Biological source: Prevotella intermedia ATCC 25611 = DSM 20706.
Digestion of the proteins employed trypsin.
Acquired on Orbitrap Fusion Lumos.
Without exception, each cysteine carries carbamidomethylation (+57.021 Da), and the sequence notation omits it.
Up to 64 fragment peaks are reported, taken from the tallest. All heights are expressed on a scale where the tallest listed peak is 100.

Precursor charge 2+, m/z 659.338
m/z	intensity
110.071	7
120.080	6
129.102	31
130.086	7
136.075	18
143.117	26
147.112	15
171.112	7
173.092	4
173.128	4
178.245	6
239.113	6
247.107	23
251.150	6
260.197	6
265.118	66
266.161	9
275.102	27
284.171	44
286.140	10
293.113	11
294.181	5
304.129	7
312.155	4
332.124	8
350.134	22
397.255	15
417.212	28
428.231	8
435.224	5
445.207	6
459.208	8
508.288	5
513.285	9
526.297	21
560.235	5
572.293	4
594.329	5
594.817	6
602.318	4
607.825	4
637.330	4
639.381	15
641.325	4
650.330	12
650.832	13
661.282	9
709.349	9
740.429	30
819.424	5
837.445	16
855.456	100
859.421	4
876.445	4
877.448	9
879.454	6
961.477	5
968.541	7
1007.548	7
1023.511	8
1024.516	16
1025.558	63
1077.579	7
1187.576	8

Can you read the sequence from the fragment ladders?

For precursor m/z 659.338 and charge 2+: neutral mass 1316.661 Da.

The y ladder begins at 19.018 (water plus a proton) and is read from the C-terminus:
y1 147.112: +128.094 = K
y2 284.171: +137.059 = H
y3 397.255: +113.084 = L/I
y4 526.297: +129.042 = E
y5 639.381: +113.084 = L/I
y6 740.429: +101.048 = T
y7 855.456: +115.027 = D
y8 968.541: +113.085 = L/I
y9 1025.558: +57.017 = G
Step from the final y ion to the whole peptide (MH+): 292.11 = a gap consistent with E + Y

b series | from N-terminus | start H+ (1.007):
b2 293.113: +292.106 = a gap consistent with E + Y
b3 350.134: +57.021 = G

From these steps alone: <292.106>GLDTLELHK. Leu and Ile weigh the same, so both are written L.

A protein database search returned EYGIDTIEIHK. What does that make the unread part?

292.106: EY, 292.106 by calculation
Its calculated mass is 1316.661 Da, and the precursor gives 1316.661.

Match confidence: secure
Annotation: imm H at 110.071 | y1-H2O at 129.102 | y1-NH3 at 130.086 | imm Y at 136.075 | int. GI-CO at 143.117 | y1 at 147.112 | int. GI at 171.112 | int. IH at 251.150 | a2 at 265.118 | y2-H2O at 266.161 | b2-H2O at 275.102 | y2 at 284.171 | int. GID at 286.140 | b2 at 293.113 | b3-H2O at 332.124 | b3 at 350.134 | y3 at 397.255 | y7^2+ at 428.231 | b4-H2O at 445.207 | int. DTIE at 459.208 | y4-H2O at 508.288 | y9^2+ at 513.285 | y4 at 526.297 | b5-H2O at 560.235 | y10^2+ at 594.817 | y5 at 639.381 | prec-H2O^2+ at 650.330 | prec-H2O^2+ iso1 at 650.832 | b6-H2O at 661.282 | y6 at 740.429 | y7-H2O at 837.445 | y7 at 855.456 | y8 at 968.541 | y9-H2O at 1007.548 | y9 at 1025.558